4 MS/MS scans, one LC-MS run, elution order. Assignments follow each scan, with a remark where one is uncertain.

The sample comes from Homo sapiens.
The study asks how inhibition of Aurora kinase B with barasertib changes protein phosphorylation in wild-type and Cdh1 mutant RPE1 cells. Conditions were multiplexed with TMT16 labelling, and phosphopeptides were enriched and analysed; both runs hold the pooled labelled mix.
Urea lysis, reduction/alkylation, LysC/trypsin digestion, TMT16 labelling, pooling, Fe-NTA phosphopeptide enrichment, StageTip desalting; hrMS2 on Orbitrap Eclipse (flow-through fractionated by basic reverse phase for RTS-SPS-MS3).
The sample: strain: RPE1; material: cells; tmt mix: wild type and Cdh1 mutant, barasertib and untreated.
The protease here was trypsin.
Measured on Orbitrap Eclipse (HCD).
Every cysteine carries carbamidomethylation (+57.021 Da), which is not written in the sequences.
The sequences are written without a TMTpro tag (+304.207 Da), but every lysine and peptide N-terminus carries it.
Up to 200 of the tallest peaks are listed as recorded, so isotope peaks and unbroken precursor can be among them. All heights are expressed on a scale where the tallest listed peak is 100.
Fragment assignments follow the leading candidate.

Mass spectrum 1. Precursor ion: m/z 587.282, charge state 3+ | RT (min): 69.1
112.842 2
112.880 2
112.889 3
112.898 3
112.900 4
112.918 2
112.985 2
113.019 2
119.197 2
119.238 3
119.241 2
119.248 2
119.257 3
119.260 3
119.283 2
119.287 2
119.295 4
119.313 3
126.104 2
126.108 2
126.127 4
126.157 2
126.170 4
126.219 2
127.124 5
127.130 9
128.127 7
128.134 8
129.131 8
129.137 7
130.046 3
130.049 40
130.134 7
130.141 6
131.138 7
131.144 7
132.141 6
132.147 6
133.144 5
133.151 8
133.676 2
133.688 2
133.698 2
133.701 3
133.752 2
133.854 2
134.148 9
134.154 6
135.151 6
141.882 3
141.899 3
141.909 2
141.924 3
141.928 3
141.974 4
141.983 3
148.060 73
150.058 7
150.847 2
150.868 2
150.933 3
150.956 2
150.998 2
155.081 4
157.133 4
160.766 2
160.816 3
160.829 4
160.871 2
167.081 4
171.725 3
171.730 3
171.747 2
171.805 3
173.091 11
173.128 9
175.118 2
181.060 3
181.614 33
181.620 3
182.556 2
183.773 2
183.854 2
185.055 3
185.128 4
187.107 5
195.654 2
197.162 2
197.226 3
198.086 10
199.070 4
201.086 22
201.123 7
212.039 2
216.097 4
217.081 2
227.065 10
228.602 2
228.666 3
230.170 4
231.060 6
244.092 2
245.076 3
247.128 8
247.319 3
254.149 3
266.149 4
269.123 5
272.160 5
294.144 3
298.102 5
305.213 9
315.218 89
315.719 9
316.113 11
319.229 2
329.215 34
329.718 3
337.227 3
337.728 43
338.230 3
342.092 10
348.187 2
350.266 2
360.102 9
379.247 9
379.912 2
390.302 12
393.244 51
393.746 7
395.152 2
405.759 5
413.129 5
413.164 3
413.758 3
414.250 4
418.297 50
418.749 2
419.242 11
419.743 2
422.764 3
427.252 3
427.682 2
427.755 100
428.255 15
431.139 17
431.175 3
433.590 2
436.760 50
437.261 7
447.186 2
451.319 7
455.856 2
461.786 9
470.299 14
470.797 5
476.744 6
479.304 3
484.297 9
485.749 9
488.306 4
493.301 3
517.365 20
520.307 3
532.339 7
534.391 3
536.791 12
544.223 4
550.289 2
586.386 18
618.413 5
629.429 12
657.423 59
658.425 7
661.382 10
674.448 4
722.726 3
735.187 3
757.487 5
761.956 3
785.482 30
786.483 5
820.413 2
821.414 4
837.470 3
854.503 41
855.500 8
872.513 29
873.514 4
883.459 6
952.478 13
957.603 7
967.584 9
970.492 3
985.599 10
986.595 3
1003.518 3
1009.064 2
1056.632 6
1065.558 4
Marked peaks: 148.060 y1 +E, 247.128 y2 +V, 418.297 b1 +I, 517.365 b2 +V, 883.459 b5 +S[Phospho]AQ, 970.492 b6 +S, 130.049 y1-H2O, 657.423 b4-H3PO4, 785.482 b5-H3PO4, 872.513 b6-H3PO4, 952.478 b6-H2O, 985.599 b7-H3PO4, 1065.558 b7-H2O, 1056.632 b8-H3PO4, 390.302 a1, 254.149 int(SLA-H2O), 272.160 int(SLA), 298.102 int(AED-H2O), 316.113 int(AED), 342.092 int(EDD-H2O), 360.102 int(EDD), 431.139 int(AEDD), 305.213 whole tag, 126.127 reporter ion, 127.124 reporter ion, 127.130 reporter ion, 128.127 reporter ion, 128.134 reporter ion, 129.131 reporter ion, 129.137 reporter ion, 130.134 reporter ion, 130.141 reporter ion, 131.138 reporter ion, 131.144 reporter ion, 132.141 reporter ion, 132.147 reporter ion, 133.144 reporter ion, 133.151 reporter ion, 134.148 reporter ion, 134.154 reporter ion, 135.151 reporter ion, 658.425 b4-H3PO4+i, 786.483 b5-H3PO4+i, 873.514 b6-H3PO4+i, 986.595 b7-H3PO4+i
Candidates:
1. IVS[Phospho]AQSLAEDDVE (confident)
Modifications: phosphorylation on S3 | Chemical formula: C65[13C]7H120N15[15N]2O31P | Protein: Mitochondrial import receptor subunit TOM20 homolog (TOMM20, Q15388) | Location: 133-145 | Taxon: Homo sapiens

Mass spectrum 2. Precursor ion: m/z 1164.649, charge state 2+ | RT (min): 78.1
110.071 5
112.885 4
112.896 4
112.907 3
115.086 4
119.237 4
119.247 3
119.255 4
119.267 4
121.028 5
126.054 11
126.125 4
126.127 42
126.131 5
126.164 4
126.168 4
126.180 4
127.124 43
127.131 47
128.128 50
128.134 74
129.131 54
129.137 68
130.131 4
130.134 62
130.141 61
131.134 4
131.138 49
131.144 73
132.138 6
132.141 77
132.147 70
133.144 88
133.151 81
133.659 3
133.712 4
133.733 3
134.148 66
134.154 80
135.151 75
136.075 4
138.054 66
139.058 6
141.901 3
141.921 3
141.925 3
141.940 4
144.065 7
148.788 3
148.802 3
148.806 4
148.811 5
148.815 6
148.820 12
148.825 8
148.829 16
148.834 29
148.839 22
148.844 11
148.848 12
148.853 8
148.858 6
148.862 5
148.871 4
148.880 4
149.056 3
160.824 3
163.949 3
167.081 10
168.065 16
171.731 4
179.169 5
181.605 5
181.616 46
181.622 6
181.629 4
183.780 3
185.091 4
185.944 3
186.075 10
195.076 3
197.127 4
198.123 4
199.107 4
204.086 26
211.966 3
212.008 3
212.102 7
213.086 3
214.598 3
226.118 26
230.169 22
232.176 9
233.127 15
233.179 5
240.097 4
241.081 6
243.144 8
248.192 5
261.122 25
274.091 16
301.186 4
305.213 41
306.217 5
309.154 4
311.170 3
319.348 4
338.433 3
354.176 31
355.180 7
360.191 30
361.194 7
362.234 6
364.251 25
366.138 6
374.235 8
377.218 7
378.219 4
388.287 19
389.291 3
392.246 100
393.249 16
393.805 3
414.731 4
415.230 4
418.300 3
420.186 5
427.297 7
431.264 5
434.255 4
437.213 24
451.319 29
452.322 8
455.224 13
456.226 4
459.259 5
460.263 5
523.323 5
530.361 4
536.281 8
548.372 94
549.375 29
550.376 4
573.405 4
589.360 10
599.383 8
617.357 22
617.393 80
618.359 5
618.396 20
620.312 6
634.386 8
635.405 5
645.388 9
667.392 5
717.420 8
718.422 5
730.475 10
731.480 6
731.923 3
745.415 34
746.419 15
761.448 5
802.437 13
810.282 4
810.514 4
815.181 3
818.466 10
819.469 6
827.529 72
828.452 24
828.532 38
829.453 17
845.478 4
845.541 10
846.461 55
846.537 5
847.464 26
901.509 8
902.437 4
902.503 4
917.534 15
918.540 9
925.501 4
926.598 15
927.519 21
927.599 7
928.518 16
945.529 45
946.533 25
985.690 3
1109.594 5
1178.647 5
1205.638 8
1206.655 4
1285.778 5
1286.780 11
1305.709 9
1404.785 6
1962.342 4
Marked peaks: 451.319 y1 +K, 548.372 y2 +P, 828.452 y4 +LS[Phospho], 925.501 y5 +P, 392.246 b1 +S, 617.357 b3 +PQ, 745.415 b4 +Q, 846.461 b5 +T, 945.529 b6 +V, 1205.638 b8 +PY, 530.361 y2-H2O, 617.393 y3-H3PO4, 730.475 y4-H3PO4, 827.529 y5-H3PO4, 926.598 y6-H3PO4, 1285.778 y9-H3PO4, 927.519 b6-H2O, 364.251 a1, 589.360 a3, 717.420 a4, 818.466 a5, 917.534 a6, 197.127 int(VP), 198.123 int(PQ-CO), 226.118 int(PQ), 233.127 int(PY-CO), 261.122 int(PY), 354.176 int(PQQ), 360.191 int(VPY), 455.224 int(PQQT), 459.259 int(VPYV), 136.075 immonium Y, 305.213 whole tag, 126.125 reporter ion, 126.127 reporter ion, 126.131 reporter ion, 127.124 reporter ion, 127.131 reporter ion, 128.128 reporter ion, 128.134 reporter ion, 129.131 reporter ion, 129.137 reporter ion, 130.131 reporter ion, 130.134 reporter ion, 130.141 reporter ion, 131.134 reporter ion, 131.138 reporter ion, 131.144 reporter ion, 132.138 reporter ion, 132.141 reporter ion, 132.147 reporter ion, 133.144 reporter ion, 133.151 reporter ion, 134.148 reporter ion, 134.154 reporter ion, 135.151 reporter ion, 306.217 whole tag+i, 355.180 int(PQQ)+i, 361.194 int(VPY)+i, 393.249 b1+i, 452.322 y1+i, 456.226 int(PQQT)+i, 549.375 y2+i, 550.376 y2+2i, 618.359 b3+i, 618.396 y3-H3PO4+i, 718.422 a4+i, 731.480 y4-H3PO4+i, 746.419 b4+i, 819.469 a5+i, 828.532 y5-H3PO4+i, 829.453 y4+i, 847.464 b5+i, 918.540 a6+i, 927.599 y6-H3PO4+i, 928.518 b6-H2O+i, 946.533 b6+i
Candidates:
1. SPQQTVPYVVPLS[Phospho]PK (confident)
Modifications: phosphorylation on S13 | Chemical formula: C92[13C]14H173N20[15N]4O31P | Protein: Sex comb on midleg-like protein 2 (SCML2, Q9UQR0) | Location: 499-513 | Taxon: Homo sapiens

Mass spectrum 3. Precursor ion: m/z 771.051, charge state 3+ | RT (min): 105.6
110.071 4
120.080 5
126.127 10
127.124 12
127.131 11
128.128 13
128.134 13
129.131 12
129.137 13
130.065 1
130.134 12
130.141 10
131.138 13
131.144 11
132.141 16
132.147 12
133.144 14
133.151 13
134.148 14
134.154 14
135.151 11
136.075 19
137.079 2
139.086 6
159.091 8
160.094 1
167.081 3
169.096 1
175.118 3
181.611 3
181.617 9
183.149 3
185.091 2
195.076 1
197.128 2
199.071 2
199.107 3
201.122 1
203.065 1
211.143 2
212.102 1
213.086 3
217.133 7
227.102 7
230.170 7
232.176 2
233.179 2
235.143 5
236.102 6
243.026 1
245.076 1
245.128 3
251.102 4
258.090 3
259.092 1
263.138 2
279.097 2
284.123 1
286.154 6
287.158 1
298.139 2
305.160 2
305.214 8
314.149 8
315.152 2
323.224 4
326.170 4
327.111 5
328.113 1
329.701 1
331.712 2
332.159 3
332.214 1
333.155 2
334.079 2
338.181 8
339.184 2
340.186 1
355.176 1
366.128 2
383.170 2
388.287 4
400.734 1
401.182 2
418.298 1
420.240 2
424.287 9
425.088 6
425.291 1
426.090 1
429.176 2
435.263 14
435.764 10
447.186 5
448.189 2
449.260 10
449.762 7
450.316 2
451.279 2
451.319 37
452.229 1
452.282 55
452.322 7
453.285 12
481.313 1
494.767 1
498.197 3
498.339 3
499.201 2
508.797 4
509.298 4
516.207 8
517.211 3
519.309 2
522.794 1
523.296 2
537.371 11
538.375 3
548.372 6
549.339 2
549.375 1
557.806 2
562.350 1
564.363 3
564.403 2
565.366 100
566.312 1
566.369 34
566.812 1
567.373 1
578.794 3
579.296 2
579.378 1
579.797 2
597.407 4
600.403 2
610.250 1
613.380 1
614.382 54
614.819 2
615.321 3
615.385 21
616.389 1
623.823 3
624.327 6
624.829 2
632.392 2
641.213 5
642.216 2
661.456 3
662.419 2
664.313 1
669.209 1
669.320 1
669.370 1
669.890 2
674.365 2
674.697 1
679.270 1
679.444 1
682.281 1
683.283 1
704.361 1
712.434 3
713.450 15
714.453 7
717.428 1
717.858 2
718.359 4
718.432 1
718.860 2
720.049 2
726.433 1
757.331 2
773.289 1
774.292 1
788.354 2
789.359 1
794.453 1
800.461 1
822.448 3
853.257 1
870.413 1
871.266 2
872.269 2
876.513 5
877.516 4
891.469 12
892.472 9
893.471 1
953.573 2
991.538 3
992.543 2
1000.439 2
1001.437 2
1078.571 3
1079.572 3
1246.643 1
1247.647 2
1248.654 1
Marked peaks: 451.319 y1 +K, 614.382 y2 +Y, 713.450 y3 +V, 876.513 y4 +Y, 991.538 y5 +D, 1078.571 y6 +S, 452.282 b1 +F, 565.366 b2 +I, 662.419 b3 +P, 822.448 b4 +C, 891.469 b5-H3PO4, 424.287 a1, 537.371 a2, 794.453 a4, 183.149 int(IP-CO), 203.065 int(SD), 211.143 int(IP), 217.133 int(PF-CO), 235.143 int(YV-CO), 245.128 int(PF), 251.102 int(DY-CO), 258.090 int(PC), 263.138 int(YV), 279.097 int(DY), 314.149 int(PFS-H2O), 332.159 int(PFS), 366.128 int(SDY), 425.088 int(PCS[Phospho]), 447.186 int(PFSD), 610.250 int(PFSDY), 669.209 int(PCS[Phospho]PF), 120.080 immonium F, 136.075 immonium Y, 305.214 whole tag, 126.127 reporter ion, 127.124 reporter ion, 127.131 reporter ion, 128.128 reporter ion, 128.134 reporter ion, 129.131 reporter ion, 129.137 reporter ion, 130.134 reporter ion, 130.141 reporter ion, 131.138 reporter ion, 131.144 reporter ion, 132.141 reporter ion, 132.147 reporter ion, 133.144 reporter ion, 133.151 reporter ion, 134.148 reporter ion, 134.154 reporter ion, 135.151 reporter ion, 137.079 immonium Y+i, 259.092 int(PC)+i, 315.152 int(PFS-H2O)+i, 425.291 a1+i, 426.090 int(PCS[Phospho])+i, 448.189 int(PFSD)+i, 452.322 y1+i, 453.285 b1+i, 538.375 a2+i, 566.369 b2+i, 567.373 b2+2i, 615.385 y2+i, 616.389 y2+2i, 714.453 y3+i, 877.516 y4+i, 892.472 b5-H3PO4+i, 893.471 b5-H3PO4+2i, 992.543 y5+i, 1079.572 y6+i
Candidates:
1. FIPCS[Phospho]PFSDYVYK (confident)
Modifications: phosphorylation on S5 | Chemical formula: C94[13C]14H158N17[15N]4O30PS | Protein: Dihydropyrimidinase-related protein 3 (DPYSL3, Q14195) | Location: 468-480 | Taxon: Homo sapiens

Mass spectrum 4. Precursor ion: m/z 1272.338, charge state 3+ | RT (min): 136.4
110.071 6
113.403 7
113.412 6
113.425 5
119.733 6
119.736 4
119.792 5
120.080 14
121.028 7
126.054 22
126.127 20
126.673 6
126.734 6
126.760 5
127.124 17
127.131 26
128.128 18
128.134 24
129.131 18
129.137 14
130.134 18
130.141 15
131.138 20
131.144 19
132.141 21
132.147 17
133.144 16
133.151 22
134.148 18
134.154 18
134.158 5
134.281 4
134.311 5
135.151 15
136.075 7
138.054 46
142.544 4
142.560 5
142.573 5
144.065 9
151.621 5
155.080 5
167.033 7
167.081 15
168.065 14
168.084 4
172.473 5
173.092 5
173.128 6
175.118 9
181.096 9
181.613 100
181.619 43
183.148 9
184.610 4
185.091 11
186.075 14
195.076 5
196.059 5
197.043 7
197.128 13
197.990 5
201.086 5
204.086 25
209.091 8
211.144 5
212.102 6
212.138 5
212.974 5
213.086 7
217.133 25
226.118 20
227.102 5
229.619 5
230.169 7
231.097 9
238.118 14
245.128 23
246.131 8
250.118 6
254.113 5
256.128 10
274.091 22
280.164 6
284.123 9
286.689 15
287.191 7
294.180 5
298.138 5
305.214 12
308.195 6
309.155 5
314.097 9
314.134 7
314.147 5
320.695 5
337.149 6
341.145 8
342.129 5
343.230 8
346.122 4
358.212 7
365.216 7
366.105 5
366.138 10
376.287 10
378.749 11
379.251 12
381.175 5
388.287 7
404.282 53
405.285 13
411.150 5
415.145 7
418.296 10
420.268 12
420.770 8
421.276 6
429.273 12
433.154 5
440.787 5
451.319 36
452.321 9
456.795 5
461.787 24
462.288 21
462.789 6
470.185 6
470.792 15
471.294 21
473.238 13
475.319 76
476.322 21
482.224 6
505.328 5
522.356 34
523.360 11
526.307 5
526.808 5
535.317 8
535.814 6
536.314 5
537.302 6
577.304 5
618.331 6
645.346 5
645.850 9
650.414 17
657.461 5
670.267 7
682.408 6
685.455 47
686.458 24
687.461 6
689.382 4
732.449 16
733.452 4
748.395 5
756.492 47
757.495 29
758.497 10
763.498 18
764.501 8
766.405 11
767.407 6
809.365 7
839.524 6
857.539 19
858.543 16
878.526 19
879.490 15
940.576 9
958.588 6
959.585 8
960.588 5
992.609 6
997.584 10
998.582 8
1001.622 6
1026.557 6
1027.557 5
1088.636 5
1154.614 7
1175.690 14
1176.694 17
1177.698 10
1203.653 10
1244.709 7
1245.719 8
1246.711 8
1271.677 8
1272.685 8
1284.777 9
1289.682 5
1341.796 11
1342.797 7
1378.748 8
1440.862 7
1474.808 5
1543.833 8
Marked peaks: 451.319 y1 +K, 522.356 y2 +A, 650.414 y3 +Q, 763.498 y4 +L, 878.526 y5 +D, 1175.690 y8 +PSI, 404.282 b1 +V, 475.319 b2 +A, 685.455 b4 +PL, 756.492 b5 +A, 857.539 b6 +T, 958.588 b7 +T, 1289.682 b10 +EDS, 505.328 y2-NH3, 1244.709 y9-H3PO4, 839.524 b6-H2O, 940.576 b7-H2O, 376.287 a1, 657.461 a4, 342.129 int(DEP), 346.122 int(TED), 358.212 int(IPF), 366.105 int(PTS[Phospho]), 433.154 int(TEDS), 471.294 int(IPFI), 473.238 int(PFID), 120.080 immonium F, 305.214 whole tag, 126.127 reporter ion, 127.124 reporter ion, 127.131 reporter ion, 128.128 reporter ion, 128.134 reporter ion, 129.131 reporter ion, 129.137 reporter ion, 130.134 reporter ion, 130.141 reporter ion, 131.138 reporter ion, 131.144 reporter ion, 132.141 reporter ion, 132.147 reporter ion, 133.144 reporter ion, 133.151 reporter ion, 134.148 reporter ion, 134.154 reporter ion, 134.158 reporter ion, 135.151 reporter ion, 405.285 b1+i, 452.321 y1+i, 476.322 b2+i, 523.360 y2+i, 686.458 b4+i, 687.461 b4+2i, 757.495 b5+i, 758.497 b5+2i, 764.501 y4+i, 858.543 b6+i, 1176.694 y8+i, 1177.698 y8+2i, 1245.719 y9-H3PO4+i
Candidates:
1. VAPLATTEDSLASIPFIDEPTS[Phospho]PSIDLQAK (likely)